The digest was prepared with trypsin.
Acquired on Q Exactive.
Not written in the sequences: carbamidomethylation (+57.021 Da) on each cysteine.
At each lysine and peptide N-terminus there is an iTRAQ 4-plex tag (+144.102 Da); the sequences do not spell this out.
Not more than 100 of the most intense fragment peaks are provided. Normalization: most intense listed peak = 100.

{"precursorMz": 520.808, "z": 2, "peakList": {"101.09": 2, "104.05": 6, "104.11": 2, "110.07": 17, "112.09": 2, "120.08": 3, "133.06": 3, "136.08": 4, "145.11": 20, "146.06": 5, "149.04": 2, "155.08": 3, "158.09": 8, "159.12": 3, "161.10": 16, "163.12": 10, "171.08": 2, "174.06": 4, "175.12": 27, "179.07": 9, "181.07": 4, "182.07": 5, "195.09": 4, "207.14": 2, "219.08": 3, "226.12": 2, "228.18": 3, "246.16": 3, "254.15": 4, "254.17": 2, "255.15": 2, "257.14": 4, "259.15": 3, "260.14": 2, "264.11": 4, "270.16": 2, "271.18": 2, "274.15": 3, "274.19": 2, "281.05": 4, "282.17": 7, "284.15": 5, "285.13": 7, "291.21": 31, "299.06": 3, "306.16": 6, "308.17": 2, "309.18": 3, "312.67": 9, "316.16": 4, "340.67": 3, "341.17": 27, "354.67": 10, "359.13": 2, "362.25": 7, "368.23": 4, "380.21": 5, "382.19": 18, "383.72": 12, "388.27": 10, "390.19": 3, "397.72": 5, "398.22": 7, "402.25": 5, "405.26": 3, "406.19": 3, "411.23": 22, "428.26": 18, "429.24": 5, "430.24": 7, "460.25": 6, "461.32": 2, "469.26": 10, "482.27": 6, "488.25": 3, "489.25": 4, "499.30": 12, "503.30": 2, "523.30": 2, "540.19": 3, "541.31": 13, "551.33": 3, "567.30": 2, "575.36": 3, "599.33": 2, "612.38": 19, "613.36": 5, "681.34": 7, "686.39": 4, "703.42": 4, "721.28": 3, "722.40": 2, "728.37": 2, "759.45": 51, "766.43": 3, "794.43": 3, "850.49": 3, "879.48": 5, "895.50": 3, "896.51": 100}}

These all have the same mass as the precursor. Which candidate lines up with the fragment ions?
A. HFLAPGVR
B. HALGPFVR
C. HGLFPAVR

A (HFLAPGVR). Compare the matched b and y ions: 9 for A, 4 for B and 4 for C.

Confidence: confident, 99%
Ion assignments: y1 at 175.12; y2 at 274.19; y4 at 428.26; y5 at 499.30; y6 at 612.38; y7 at 759.45; b1 at 282.17; b2 at 429.24; b4 at 613.36; y1-17 at 158.09; y4-17 at 411.23; y5-17 at 482.27; a1 at 254.17; int. APG at 226.12; int. PGV at 254.15; Imm-H at 110.07; Imm-R-17 at 112.09; Imm-F at 120.08; cleaved tag at 145.11